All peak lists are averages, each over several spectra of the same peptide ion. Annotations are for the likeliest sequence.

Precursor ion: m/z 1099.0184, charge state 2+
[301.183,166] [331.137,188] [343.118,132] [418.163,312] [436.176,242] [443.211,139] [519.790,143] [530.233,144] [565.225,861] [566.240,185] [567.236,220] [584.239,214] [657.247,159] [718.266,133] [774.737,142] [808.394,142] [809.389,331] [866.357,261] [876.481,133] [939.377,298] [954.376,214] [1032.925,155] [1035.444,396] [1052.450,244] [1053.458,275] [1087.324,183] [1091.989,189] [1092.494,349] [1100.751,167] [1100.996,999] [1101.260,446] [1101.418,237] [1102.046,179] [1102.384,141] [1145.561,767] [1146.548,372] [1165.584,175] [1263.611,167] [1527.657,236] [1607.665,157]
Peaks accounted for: {"b3-H2O": 331.137, "b4-H2O": 418.163, "b4": 436.176, "b5-H2O": 565.225, "b5-NH3": 566.240, "b8": 866.357, "b10-NH3": 1035.444, "b10": 1052.450, "b10 isotope": 1053.458, "y10": 1145.561, "y10 isotope": 1146.548}
Candidates, best first:
* NFSSFPADSVPDSQLSELEK: 0.60
* anything else: 0.40

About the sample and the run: The specimen is from Zea mays. Fragmentation method: CID.